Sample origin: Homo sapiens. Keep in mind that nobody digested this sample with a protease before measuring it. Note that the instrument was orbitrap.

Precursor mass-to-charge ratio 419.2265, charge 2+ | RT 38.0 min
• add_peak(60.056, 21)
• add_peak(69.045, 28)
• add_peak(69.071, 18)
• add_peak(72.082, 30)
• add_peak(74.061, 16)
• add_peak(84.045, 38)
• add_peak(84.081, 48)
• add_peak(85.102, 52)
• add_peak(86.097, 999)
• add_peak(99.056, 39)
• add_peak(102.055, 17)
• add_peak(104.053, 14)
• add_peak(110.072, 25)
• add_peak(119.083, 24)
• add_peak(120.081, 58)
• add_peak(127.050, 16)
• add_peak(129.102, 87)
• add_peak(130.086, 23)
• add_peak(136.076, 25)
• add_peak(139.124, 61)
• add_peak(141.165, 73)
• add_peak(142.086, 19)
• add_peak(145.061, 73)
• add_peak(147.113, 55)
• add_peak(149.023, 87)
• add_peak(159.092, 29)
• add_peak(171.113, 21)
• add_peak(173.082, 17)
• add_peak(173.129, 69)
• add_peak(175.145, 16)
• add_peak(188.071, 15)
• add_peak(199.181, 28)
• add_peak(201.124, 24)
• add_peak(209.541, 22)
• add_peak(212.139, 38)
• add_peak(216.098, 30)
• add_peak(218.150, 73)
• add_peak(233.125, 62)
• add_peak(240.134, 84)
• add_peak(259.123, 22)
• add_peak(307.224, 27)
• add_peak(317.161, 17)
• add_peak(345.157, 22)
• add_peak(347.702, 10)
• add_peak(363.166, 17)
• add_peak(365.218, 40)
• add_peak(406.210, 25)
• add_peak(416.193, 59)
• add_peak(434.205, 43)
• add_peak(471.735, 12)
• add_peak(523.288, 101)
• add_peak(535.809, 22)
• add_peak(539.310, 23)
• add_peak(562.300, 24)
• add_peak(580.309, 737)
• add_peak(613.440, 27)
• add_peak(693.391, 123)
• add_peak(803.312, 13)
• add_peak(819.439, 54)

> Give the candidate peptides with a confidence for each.
GSIGGTFAK
Estimated probability: 99%

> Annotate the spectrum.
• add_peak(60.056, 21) [?]
• add_peak(69.045, 28) [?]
• add_peak(69.071, 18) [?]
• add_peak(72.082, 30) [?]
• add_peak(74.061, 16) [T immonium]
• add_peak(84.045, 38) [?]
• add_peak(84.081, 48) [K-NH3 immonium]
• add_peak(85.102, 52) [?]
• add_peak(86.097, 999) [L/I immonium]
• add_peak(99.056, 39) [?]
• add_peak(102.055, 17) [?]
• add_peak(104.053, 14) [?]
• add_peak(110.072, 25) [?]
• add_peak(119.083, 24) [?]
• add_peak(120.081, 58) [F immonium]
• add_peak(127.050, 16) [b2-H2O]
• add_peak(129.102, 87) [y1-H2O]
• add_peak(130.086, 23) [y1-NH3]
• add_peak(136.076, 25) [?]
• add_peak(139.124, 61) [?]
• add_peak(141.165, 73) [?]
• add_peak(142.086, 19) [?]
• add_peak(145.061, 73) [b2]
• add_peak(147.113, 55) [y1]
• add_peak(149.023, 87) [?]
• add_peak(159.092, 29) [?]
• add_peak(171.113, 21) [int. IG]
• add_peak(173.082, 17) [?]
• add_peak(173.129, 69) [?]
• add_peak(175.145, 16) [?]
• add_peak(188.071, 15) [?]
• add_peak(199.181, 28) [?]
• add_peak(201.124, 24) [y2-NH3]
• add_peak(209.541, 22) [?]
• add_peak(212.139, 38) [?]
• add_peak(216.098, 30) [int. GGT]
• add_peak(218.150, 73) [y2]
• add_peak(233.125, 62) [?]
• add_peak(240.134, 84) [b3-H2O]
• add_peak(259.123, 22) [?]
• add_peak(307.224, 27) [?]
• add_peak(317.161, 17) [?]
• add_peak(345.157, 22) [?]
• add_peak(347.702, 10) [?]
• add_peak(363.166, 17) [int. GGTF]
• add_peak(365.218, 40) [y3]
• add_peak(406.210, 25) [?]
• add_peak(416.193, 59) [?]
• add_peak(434.205, 43) [?]
• add_peak(471.735, 12) [?]
• add_peak(523.288, 101) [y5]
• add_peak(535.809, 22) [?]
• add_peak(539.310, 23) [?]
• add_peak(562.300, 24) [y6-H2O]
• add_peak(580.309, 737) [y6]
• add_peak(613.440, 27) [?]
• add_peak(693.391, 123) [y7]
• add_peak(803.312, 13) [?]
• add_peak(819.439, 54) [?]